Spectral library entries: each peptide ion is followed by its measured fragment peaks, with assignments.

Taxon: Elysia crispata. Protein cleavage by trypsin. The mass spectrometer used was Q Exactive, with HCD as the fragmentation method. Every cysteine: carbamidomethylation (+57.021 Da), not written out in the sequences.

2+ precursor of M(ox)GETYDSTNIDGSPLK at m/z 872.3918
(120.08 | 173)
(129.10 | 288) [y1-H2O]
(130.09 | 235) [y1-NH3]
(136.08 | 626) [imm(Y)]
(137.97 | 155)
(141.07 | 239) [b2-CH4SO]
(147.11 | 353) [y1]
(163.66 | 152)
(166.57 | 162)
(175.12 | 374)
(179.46 | 173)
(183.15 | 187) [internal-PL-CO]
(204.09 | 239)
(205.06 | 999) [b2]
(211.14 | 246) [internal-PL]
(215.46 | 191)
(230.15 | 209)
(231.64 | 183)
(237.12 | 204)
(270.11 | 373) [b3-CH4SO]
(274.87 | 209)
(334.11 | 890) [b3]
(357.25 | 989) [y3]
(417.15 | 258) [b4-H2O]
(440.33 | 277)
(500.46 | 237)
(501.30 | 502) [y5]
(512.38 | 249)
(616.34 | 338) [y6]
(844.47 | 262)
(947.38 | 303)
(1031.51 | 392)
(1146.58 | 593) [y11]
(1180.66 | 328)
(1242.60 | 334)
(1309.64 | 351) [y12]
(1410.66 | 407) [y13]
Est. probability: 0.99

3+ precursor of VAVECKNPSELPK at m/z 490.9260
(102.06 | 57) [imm(E)]
(104.02 | 214)
(110.07 | 425)
(115.02 | 50)
(119.05 | 82)
(120.08 | 175)
(122.18 | 53)
(123.85 | 42)
(129.10 | 590) [y1-H2O]
(130.09 | 169) [y1-NH3]
(131.08 | 60)
(133.04 | 127) [imm(C(cam))]
(136.08 | 999)
(143.12 | 266) [a2]
(145.06 | 78)
(147.06 | 48)
(147.11 | 157) [y1]
(159.11 | 159)
(171.11 | 273) [b2]
(173.13 | 136)
(175.12 | 292)
(179.72 | 54)
(185.16 | 470)
(187.11 | 58)
(192.10 | 54)
(201.12 | 79)
(204.13 | 93)
(213.16 | 115)
(226.12 | 126)
(226.16 | 86) [y2-H2O]
(237.12 | 117)
(240.13 | 65)
(244.17 | 299) [y2]
(246.13 | 59)
(251.10 | 66)
(253.09 | 160)
(289.13 | 72)
(357.25 | 67) [y3]
(363.32 | 55)
(389.97 | 47)
(419.00 | 87)
(631.28 | 57)
(670.38 | 142) [y6]
(675.80 | 64)
(784.42 | 67) [y7]
(863.39 | 93)
(876.92 | 62)
(1000.44 | 71)
(1078.83 | 57)
Est. probability: 0.99